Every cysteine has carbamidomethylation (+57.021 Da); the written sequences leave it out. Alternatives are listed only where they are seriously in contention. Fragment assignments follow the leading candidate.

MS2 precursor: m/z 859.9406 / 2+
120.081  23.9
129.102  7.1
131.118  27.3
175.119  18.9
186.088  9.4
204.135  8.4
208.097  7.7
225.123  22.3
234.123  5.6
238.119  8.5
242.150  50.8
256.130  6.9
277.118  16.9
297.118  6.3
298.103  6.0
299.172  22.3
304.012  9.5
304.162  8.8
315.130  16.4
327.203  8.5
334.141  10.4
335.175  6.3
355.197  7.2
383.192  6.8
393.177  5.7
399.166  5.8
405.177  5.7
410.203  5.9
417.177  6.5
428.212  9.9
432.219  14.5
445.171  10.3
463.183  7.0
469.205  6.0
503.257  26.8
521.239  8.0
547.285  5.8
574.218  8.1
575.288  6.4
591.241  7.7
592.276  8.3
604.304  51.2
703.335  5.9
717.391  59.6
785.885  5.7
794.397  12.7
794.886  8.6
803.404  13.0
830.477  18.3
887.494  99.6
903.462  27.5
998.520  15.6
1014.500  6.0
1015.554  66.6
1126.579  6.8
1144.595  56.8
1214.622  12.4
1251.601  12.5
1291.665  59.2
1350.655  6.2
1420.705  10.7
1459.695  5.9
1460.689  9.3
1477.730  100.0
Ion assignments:
* 1477.73 = y13+
* 887.49 = y8+
* 1015.55 = y9+
* 717.39 = y6+
* 1291.67 = y11+
* 1144.60 = y10+
* 604.30 = y5+
* 242.15 = b2+
* 503.26 = y4+
* 120.08 = immonium F
* 225.12 = b2-NH3+
* 299.17 = b3+
* 175.12 = y1+
* 830.48 = y7+
* 277.12 = EF internal
* 315.13 = QGE internal
* 998.52 = y9-NH3+
* 432.22 = y3+
* 803.40 = y14++
* 794.40 = y14-H2O++
* 1420.71 = y12+
* 334.14 = GEF internal
* 428.21 = b4+
* 186.09 = QG internal
* 1460.69 = y13-NH3+
* 304.16 = y2+
* 794.89 = y14-NH3++
* 463.18 = GEFE internal
* 1126.58 = y10-H2O+
* 575.29 = b5+
* 297.12 = QGE-H2O internal
* 410.20 = b4-H2O+
* 547.29 = a5+
* 405.18 = FEQ internal
ID: IQGEFEQGLLTAQER
Certainty: 0.99
Modifications: none; Formula: C74H119N21O26; Theoretical neutral mass: 1717.8635 Da; Precursor mass error: +1.8 ppm; Explained intensity: 77%; Backbone bonds with an ion: 14 of 14; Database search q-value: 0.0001; Protein match: Multifunctional fusion protein (rpoB, A0ABN0B7Z4); Protein positions: 2040-2054; Measured neutral mass: 1717.867 Da

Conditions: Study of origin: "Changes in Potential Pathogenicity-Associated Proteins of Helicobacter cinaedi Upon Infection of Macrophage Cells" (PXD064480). Biological source: Helicobacter cinaedi CCUG 18818 = ATCC BAA-847. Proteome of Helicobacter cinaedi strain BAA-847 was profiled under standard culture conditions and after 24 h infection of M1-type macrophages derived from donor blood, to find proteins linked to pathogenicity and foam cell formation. Sample details: strain: ATCC BAA-847. Digestion protease: trypsin. Spectra were acquired on Q Exactive HF.